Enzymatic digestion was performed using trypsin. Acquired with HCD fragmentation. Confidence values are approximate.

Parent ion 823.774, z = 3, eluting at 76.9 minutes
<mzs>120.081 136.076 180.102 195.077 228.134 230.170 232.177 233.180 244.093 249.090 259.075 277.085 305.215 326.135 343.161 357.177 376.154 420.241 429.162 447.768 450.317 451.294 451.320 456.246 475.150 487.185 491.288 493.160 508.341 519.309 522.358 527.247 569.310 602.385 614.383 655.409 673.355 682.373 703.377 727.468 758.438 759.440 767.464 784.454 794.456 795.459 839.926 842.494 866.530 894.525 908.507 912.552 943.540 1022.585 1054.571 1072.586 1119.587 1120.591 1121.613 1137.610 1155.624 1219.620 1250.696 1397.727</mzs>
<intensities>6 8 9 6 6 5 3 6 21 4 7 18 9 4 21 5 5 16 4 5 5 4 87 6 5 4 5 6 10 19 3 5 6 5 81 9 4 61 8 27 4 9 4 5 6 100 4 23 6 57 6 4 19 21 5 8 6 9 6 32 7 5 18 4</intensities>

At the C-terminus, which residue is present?
Lysine [K].

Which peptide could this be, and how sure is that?
* [TMTpro]-DVYIVQDLM[Oxidation]ETDLYK[TMTpro] (prob. 99%)

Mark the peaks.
{"y1": 451.320, "y2": 614.383, "y3": 727.468, "y4": 842.494, "y5": 943.540, "y6": 1072.586, "y7": 1219.620, "b1": 420.241, "b2": 519.309, "b3": 682.373, "b4": 795.459, "b5": 894.525, "b6": 1022.585, "b7": 1137.610, "b8": 1250.696, "b9": 1397.727, "y6-H2O": 1054.571, "y7-CH4SO": 1155.624, "b7-NH3": 1120.591, "a4": 767.464, "a5": 866.530, "int VQ": 228.134, "int QD": 244.093, "int M[Oxidation]E-CO": 249.090, "int M[Oxidation]E-H2O": 259.075, "int M[Oxidation]E": 277.085, "int VQD": 343.161, "int QDL": 357.177, "int DLM[Oxidation]": 376.154, "int IVQD": 456.246, "int M[Oxidation]ETD": 493.160, "imm Y": 136.076, "whole tag": 305.215}

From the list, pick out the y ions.
y1, y2, y3, y4, y5, y6 and y7.